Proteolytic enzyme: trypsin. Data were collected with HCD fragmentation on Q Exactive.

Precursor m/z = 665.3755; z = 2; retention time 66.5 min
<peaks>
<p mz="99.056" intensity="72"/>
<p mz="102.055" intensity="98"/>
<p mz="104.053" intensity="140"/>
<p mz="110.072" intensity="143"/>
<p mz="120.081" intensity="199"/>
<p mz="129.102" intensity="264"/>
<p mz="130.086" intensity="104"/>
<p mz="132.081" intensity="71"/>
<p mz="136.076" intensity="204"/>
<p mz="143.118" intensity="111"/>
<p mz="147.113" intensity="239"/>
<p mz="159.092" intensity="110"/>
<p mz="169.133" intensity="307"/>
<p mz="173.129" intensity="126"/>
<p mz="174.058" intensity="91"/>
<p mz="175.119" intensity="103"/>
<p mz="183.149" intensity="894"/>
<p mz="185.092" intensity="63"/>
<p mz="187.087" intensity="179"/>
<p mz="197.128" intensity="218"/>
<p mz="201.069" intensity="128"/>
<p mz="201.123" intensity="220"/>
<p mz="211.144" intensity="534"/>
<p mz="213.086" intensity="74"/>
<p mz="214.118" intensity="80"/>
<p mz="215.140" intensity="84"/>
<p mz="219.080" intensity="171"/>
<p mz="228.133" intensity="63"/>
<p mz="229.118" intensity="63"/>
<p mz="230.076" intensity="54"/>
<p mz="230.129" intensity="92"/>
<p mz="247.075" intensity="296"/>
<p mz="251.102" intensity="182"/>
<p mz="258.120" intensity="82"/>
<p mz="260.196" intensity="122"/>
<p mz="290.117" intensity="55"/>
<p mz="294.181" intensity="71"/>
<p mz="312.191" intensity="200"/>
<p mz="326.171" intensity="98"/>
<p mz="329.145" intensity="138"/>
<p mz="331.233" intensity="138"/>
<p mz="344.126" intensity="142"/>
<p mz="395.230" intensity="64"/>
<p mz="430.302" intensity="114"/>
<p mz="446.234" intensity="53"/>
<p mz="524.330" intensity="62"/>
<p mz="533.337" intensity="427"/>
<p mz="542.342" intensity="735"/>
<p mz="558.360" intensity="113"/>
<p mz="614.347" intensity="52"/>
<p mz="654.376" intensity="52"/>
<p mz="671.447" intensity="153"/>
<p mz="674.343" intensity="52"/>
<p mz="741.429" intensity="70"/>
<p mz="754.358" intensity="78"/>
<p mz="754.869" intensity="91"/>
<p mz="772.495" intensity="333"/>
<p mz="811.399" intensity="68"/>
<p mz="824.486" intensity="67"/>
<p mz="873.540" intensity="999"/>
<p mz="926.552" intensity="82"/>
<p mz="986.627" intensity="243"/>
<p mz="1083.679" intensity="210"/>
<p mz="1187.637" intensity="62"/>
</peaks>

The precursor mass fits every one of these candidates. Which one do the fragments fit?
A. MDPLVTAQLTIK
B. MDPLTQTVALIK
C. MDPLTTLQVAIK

Option C: MDPLTTLQVAIK. A count of matched b and y ions gives 8 for A, 9 for B and 13 for C.

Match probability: 99%
What each peak is:
  104.05 imm(M)
  129.10 y1-18
  130.09 y1-17
  147.11 y1
  183.15 int. PL-28
  185.09 int. DP-28
  197.13 int. LT-18
  211.14 int. PL
  213.09 int. DP
  215.14 int. LT
  219.08 a2
  228.13 int. QV
  247.08 b2
  260.20 y2
  294.18 int. PLT-18
  312.19 int. PLT
  326.17 int. DPL
  331.23 y3
  344.13 b3
  430.30 y4
  533.34 y10-18^2+
  542.34 y10^2+
  558.36 y5
  671.45 y6
  772.50 y7
  873.54 y8
  986.63 y9
  1083.68 y10